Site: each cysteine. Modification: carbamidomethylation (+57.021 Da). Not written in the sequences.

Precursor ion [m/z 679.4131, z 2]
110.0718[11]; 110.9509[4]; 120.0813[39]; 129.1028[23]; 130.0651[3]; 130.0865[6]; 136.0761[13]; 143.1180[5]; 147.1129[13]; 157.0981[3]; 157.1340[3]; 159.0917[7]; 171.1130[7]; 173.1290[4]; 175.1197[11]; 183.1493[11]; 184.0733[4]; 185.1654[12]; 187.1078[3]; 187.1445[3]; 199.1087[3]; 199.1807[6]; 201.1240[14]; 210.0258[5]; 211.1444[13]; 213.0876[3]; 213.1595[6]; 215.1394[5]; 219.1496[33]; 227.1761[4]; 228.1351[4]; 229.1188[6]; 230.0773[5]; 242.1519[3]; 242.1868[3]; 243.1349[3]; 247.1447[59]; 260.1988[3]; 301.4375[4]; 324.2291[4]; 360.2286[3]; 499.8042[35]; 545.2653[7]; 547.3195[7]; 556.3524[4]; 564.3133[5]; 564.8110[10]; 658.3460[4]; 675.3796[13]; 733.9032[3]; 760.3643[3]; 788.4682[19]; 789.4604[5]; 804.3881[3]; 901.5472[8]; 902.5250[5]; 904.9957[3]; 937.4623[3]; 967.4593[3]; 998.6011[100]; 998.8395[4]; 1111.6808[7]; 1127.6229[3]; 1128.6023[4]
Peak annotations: 120.0813 [imm F] | 173.1290 [SL-CO internal] | 175.1197 [y1] | 183.1493 [IP-CO internal] | 187.1445 [LT-CO internal] | 199.1807 [LL-CO internal] | 201.1240 [SL internal] | 211.1444 [IP internal] | 215.1394 [LT internal] | 219.1496 [a2] | 227.1761 [LL internal] | 242.1519 [LQ internal] | 247.1447 [b2] | 324.2291 [IPL internal] | 360.2286 [b3] | 499.8042 [y9(2+)] | 547.3195 [y5] | 675.3796 [y6] | 788.4682 [y7] | 901.5472 [y8] | 998.6011 [y9] | 1111.6808 [y10]
Proposed peptide: VFIPLLQSLTAR
Estimated confidence: very strong, 99%
Could also be: none found
Precursor error: -0.9 ppm
Share of listed intensity explained: 63%
Cleavages seen: 7 of 11
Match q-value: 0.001
From protein: Etoposide-induced protein 2.4 homolog (ei24, Q568A1)
Protein positions: 92-103
Order not shown by the fragments: V1-F2, S8-A11

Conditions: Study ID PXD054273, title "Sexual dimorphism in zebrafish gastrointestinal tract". This sample is of Danio rerio origin. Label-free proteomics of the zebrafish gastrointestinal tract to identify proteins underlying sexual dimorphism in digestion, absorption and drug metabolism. The sample: material: gastrointestinal tract. The proteins were cleaved with trypsin. Spectra were recorded on Q Exactive HF using HCD fragmentation.